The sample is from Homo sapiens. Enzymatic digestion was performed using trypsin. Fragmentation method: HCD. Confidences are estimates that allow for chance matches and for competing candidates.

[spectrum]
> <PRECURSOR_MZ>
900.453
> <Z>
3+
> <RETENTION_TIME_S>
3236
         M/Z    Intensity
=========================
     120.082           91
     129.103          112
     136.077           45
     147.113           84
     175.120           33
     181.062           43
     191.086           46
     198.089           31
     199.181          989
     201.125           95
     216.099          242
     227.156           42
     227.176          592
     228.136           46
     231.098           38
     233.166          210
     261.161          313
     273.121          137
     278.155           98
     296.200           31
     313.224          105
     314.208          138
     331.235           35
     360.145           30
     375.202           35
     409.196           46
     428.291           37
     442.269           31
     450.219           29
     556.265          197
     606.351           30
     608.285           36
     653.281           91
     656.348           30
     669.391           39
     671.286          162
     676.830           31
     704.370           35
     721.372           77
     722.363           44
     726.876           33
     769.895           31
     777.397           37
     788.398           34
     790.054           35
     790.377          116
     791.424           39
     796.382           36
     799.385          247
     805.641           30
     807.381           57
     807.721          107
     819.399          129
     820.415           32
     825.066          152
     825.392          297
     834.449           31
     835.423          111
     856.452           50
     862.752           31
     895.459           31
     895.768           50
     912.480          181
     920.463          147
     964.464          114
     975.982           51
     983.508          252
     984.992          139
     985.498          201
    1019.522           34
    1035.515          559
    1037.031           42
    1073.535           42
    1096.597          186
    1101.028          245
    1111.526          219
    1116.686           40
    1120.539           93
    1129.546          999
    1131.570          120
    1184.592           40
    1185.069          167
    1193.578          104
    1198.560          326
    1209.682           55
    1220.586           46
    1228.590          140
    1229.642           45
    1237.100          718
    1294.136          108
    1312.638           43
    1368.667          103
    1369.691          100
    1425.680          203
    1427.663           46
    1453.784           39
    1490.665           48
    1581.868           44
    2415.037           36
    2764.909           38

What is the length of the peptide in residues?
It has 23 residues.

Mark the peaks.
147.11 y_1, 278.16 y_2, 409.20 y_3, 556.27 y_4, 671.29 y_5, 799.39 y_6, 912.48 y_7, 983.51 y_8, 1096.60 y_9, 1209.68 y_10, 669.39 y_11^2+, 791.42 y_13^2+, 920.46 y_15^2+, 984.99 y_16^2+, 1035.52 y_17^2+, 1101.03 y_18^2+, 1129.55 y_19^2+, 1193.58 y_20^2+, 1237.10 y_21^2+, 825.07 y_21^3+, 227.18 b_2, 314.21 b_3, 442.27 b_4, 1490.67 b_13, 129.10 y_1-18, 653.28 y_5-18, 975.98 y_16-18^2+, 1120.54 y_19-18^2+, 1185.07 y_20-17^2+, 1228.59 y_21-17^2+, 296.20 b_3-18, 199.18 a_2, 198.09 internal-SQ-18, 201.13 internal-LS, 216.10 internal-SQ, 231.10 internal-TE, 273.12 internal-SQG, 313.22 internal-ALK, 360.15 internal-TEE, 120.08 immonium F, 985.50 y_16^2+ 13C

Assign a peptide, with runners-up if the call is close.
- LLSQGMTEEEEDKLLALKDFMMK (99%)